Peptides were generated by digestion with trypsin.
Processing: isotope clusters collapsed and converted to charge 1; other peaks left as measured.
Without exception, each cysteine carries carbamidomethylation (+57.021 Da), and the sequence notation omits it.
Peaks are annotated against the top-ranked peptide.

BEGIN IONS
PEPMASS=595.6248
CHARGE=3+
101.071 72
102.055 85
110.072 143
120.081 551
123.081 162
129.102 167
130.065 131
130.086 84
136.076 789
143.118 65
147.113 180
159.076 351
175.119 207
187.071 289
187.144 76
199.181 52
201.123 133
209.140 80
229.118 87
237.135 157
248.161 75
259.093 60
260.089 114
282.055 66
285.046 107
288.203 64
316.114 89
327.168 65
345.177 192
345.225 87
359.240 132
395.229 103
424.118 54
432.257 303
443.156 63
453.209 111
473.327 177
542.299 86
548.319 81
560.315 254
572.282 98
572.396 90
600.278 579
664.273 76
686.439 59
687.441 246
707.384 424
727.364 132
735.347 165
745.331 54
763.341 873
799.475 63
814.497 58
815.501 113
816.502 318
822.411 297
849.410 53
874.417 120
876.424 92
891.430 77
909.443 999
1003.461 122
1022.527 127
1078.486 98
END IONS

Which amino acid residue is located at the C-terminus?
Residue: arginine (R).

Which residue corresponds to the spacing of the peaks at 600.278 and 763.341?
The residue matching the gap of 163.063 is tyrosine (Y), residue mass 163.063.

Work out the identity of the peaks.
909.443 y8+, 763.341 b6+, 136.076 imm Y, 600.278 b5+, 120.081 imm F, 707.384 y6+, 432.257 y4+, 822.411 y7+, 560.315 y5+, 175.119 y1+, 735.347 a6+, 237.135 b2+, 110.072 imm H, 201.123 int(VT), 1022.527 y9+, 453.209 b4+, 572.282 a5+, 1078.486 b9+, 876.424 b7+, 345.225 y3+, 542.299 y5-H2O+, 209.140 a2+, 891.430 y8-H2O+, 101.071 imm Q, 288.203 y2+, 745.331 b6-H2O+

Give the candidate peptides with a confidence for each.
HVTDFYISDFQSGLR (confident)